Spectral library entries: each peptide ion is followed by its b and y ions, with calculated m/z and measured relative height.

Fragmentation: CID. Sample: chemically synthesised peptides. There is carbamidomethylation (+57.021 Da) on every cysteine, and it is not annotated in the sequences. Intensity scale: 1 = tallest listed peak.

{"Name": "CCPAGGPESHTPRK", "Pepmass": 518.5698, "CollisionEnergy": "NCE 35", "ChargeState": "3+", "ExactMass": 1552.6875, "MZ": [152.111,303.214,319.690,321.069,363.206,400.267,418.121,476.254,489.158,501.314,504.765,533.275,546.180,568.794,577.721,603.201,617.320,638.373,697.336,700.254,725.405,829.297,916.329,951.501,1008.522,1065.544], "relInt": [0.001,0.011,0.002,0.159,0.019,0.013,0.008,0.044,0.021,0.026,0.016,0.040,0.002,0.021,0.006,0.006,1.000,0.006,0.007,0.003,0.006,0.005,0.001,0.001,0.001,0.001], "ion": ["y2++","y2+","y5++","b2+","y6++","y3+","b3+","y8++","b4+","y4+","y9++","y10++","b5+","y11++","b11++","b6+","y12++","y5+","y13++","b7+","y6+","b8+","b9+","y8+","y9+","y10+"]}

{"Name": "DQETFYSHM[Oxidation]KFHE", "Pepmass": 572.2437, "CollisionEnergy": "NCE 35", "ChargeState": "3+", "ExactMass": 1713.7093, "MZ": [244.093,285.119,354.163,373.135,422.692,432.188,466.208,474.183,547.740,621.251,621.274,642.272,671.798,707.318,715.806,736.319,784.315,784.335,800.348,844.377,871.347,931.409,1008.406,1094.472,1241.541], "relInt": [0.095,0.006,0.004,0.034,0.010,0.006,0.035,0.015,0.064,0.161,0.161,0.006,0.410,0.007,0.003,1.000,0.115,0.115,0.003,0.003,0.001,0.005,0.001,0.002,0.001], "ion": ["b2+","y2+","y5++","b3+","y6++","y3+","y7++","b4+","y8++","b5+","y9++","b10++","y10++","y5+","b11++","y11++","b6+","b12++","y12++","y6+","b7+","y7+","b8+","y8+","y9+"]}

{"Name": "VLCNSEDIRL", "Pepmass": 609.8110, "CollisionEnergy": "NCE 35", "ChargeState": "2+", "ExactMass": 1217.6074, "MZ": [213.160,288.203,323.182,373.190,401.287,487.233,503.735,516.314,544.264,560.277,574.265,645.357,703.308,732.389,818.335,846.432,931.419,1006.462,1087.520,1119.546], "relInt": [0.103,0.297,0.001,0.155,0.398,0.068,1.000,0.134,0.408,0.205,0.044,0.140,0.032,0.205,0.175,0.351,0.113,0.499,0.005,0.012], "ion": ["b2+","y2+","y5++","b3+","y3+","b4+","y8++","y4+","b9++","y9++","b5+","y5+","b6+","y6+","b7+","y7+","b8+","y8+","b9+","y9+"]}